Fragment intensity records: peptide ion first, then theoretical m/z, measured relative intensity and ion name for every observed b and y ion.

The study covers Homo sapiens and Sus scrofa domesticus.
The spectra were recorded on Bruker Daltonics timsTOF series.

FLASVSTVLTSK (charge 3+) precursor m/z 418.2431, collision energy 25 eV
234.1448; 100% "y2" / 261.1598; 57% "b2" /
332.1969; 64% "b3" / 335.1925; 28% "y3" /
419.2289; 50% "b4" / 448.2766; 93% "y4" /
518.2973; 39% "b5" / 547.3450; 66% "y5" /
605.3293; 61% "b6" / 648.3926; 58% "y6" /
706.3770; 34% "b7" / 735.4247; 54% "y7" /
921.5251; 61% "y9" / 992.5623; 52% "y10"

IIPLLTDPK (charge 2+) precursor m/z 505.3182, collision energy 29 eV
244.1656; 77% "y2" / 324.2282; 8% "b3" /
359.1925; 57% "y3" / 460.2402; 69% "y4" /
573.3243; 70% "y5" / 686.4083; 47% "y6" /
766.4709; 43% "b7" / 783.4611; 100% "y7"

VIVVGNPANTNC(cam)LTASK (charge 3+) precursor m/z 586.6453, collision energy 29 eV
234.1448; 59% "y2" / 305.1819; 52% "y3" /
312.2282; 72% "b3" / 406.2296; 62% "y4" /
411.2966; 44% "b4" / 468.3181; 29% "b5" /
504.7426; 53% "y9²⁺" / 519.3137; 52% "y5" /
540.2611; 62% "y10²⁺" / 582.3610; 100% "b6" /
588.7875; 71% "y11²⁺" / 674.3197; 39% "y13²⁺" /
679.3444; 8% "y6" / 723.8539; 35% "y14²⁺" /
750.4509; 24% "b8" / 773.3881; 30% "y15²⁺" /
793.3873; 22% "y7" / 894.4349; 38% "y8" /
1008.4778; 43% "y9" / 1290.6107; 39% "y12"

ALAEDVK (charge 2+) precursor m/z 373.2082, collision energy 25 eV
246.1812; 54% "y2" / 361.2082; 35% "y3" /
490.2508; 22% "y4" / 500.2351; 27% "b5" /
561.2878; 100% "y5" / 674.3719; 25% "y6"

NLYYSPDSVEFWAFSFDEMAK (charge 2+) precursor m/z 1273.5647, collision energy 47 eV
349.1904; 96% "y3" / 391.1976; 61% "b3" /
478.2330; 33% "y4" / 554.2609; 59% "b4" /
593.2599; 72% "y5" / 641.2930; 66% "b5" /
740.3284; 100% "y6" / 827.3604; 79% "y7" /
940.4047; 35% "b8" / 974.4288; 84% "y8" /
1039.4731; 11% "b9" / 1045.4659; 20% "y9" /
1315.5841; 22% "b11"

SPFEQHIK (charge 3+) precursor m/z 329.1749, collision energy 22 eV
260.1969; 83% "y2" / 397.2558; 74% "y3" /
525.3143; 64% "y4" / 654.3569; 100% "y5" /
801.4254; 79% "y6"